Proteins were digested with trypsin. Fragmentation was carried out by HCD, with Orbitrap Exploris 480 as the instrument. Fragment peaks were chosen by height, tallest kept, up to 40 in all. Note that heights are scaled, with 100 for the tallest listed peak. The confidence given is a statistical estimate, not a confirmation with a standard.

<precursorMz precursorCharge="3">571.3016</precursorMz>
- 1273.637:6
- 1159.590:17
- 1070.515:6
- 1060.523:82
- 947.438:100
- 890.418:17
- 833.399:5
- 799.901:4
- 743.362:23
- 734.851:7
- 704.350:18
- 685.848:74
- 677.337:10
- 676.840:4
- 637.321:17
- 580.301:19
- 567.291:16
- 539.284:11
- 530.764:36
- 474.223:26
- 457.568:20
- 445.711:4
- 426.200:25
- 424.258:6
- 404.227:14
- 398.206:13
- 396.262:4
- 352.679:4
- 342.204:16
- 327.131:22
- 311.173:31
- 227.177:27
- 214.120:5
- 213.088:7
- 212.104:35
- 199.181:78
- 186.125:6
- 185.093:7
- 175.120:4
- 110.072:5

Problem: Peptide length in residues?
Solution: It contains 16 residues.

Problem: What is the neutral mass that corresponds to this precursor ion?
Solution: Neutral mass = 3 × (m/z − 1.00728) = 1710.883 Da.

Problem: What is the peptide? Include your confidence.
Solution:
1) ILDPNVLGGEHYGTAR	99%

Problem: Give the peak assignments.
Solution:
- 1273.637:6 y12
- 1159.590:17 y11
- 1070.515:6 ?
- 1060.523:82 y10
- 947.438:100 y9
- 890.418:17 y8
- 833.399:5 y7
- 799.901:4 y15^2
- 743.362:23 y14^2
- 734.851:7 y14-17^2
- 704.350:18 y6
- 685.848:74 y13^2
- 677.337:10 y13-17^2
- 676.840:4 y13-18^2
- 637.321:17 y12^2
- 580.301:19 y11^2
- 567.291:16 y5
- 539.284:11 ?
- 530.764:36 y10^2
- 474.223:26 y9^2
- 457.568:20 y13^3
- 445.711:4 y8^2
- 426.200:25 internal DPNV
- 424.258:6 internal PNVL
- 404.227:14 y4
- 398.206:13 ?
- 396.262:4 ?
- 352.679:4 y6^2
- 342.204:16 b3
- 327.131:22 internal DPN
- 311.173:31 internal PNV
- 227.177:27 b2
- 214.120:5 internal NV
- 213.088:7 internal DP
- 212.104:35 internal PN
- 199.181:78 a2
- 186.125:6 internal NV-28
- 185.093:7 internal DP-28
- 175.120:4 y1
- 110.072:5 immonium H